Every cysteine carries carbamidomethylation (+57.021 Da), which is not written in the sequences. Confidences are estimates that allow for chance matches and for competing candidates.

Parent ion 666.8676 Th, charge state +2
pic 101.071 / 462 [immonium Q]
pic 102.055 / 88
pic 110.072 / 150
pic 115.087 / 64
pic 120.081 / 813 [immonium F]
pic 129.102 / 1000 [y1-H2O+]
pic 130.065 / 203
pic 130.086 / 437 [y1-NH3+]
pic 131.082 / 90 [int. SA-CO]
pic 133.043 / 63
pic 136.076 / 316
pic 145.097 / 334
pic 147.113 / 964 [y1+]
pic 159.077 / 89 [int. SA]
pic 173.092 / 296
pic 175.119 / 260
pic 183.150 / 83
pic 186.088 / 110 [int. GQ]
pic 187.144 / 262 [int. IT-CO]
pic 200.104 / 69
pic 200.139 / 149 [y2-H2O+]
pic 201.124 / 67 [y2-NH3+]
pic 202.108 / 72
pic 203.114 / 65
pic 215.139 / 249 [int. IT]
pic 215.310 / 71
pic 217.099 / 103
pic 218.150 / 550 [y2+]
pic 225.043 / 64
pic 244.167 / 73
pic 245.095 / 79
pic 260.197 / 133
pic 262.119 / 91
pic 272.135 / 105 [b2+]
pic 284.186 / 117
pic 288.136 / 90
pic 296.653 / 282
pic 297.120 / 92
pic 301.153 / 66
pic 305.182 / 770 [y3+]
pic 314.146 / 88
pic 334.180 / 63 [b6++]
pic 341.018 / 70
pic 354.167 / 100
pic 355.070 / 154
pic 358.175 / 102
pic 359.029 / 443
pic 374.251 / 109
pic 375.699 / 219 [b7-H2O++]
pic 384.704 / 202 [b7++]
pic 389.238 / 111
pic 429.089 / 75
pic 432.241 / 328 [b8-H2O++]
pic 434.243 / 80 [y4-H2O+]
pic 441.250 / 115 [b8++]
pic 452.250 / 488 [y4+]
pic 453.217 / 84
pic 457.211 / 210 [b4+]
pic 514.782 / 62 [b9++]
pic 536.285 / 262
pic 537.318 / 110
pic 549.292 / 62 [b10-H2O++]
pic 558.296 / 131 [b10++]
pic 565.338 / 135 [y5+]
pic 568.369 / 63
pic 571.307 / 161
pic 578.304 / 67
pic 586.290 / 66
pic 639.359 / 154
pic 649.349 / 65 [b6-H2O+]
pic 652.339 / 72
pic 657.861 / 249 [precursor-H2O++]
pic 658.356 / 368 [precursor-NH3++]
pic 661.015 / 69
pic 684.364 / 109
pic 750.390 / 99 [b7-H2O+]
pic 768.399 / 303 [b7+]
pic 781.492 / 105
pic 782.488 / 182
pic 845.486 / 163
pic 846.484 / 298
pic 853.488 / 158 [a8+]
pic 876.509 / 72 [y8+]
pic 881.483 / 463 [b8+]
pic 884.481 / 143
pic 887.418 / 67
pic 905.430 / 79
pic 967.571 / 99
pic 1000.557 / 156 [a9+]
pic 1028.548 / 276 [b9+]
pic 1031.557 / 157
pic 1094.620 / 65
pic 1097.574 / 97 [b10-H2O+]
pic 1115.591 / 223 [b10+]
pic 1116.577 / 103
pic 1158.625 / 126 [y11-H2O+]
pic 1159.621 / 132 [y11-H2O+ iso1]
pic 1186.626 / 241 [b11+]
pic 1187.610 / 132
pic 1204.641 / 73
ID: RDGQPITLFSAK, probability 0.99
PTMs: none | Matched intensity: 60% | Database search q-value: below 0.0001 | Protein match: Large ribosomal subunit protein eL24-related N-terminal domain-containing protein (Esi_0136_0063, D7FJT2) | Location: 26-37 | Species: Ectocarpus siliculosus | Stretches of unproven order: R1-D2, G3-Q4, P5-I6
Further peaks fit a co-eluting peptide: TAQGQPM(ox)LVELK (2+), giving 173.09 = b2+ | 260.20 = y2+ | 301.15 = b3+ | 358.18 = b4+ | 389.24 = y3+ | 845.49 = y7+

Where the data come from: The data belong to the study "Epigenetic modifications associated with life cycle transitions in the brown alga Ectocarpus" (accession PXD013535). Source organism: Ectocarpus siliculosus. Sample details: strain: Ec32; material: histones from isolated nuclei; extract: acid-extracted histones, SDS-PAGE gel band, protease digest. For digestion, trypsin was used. Acquisition: HCD on Q Exactive HF-X.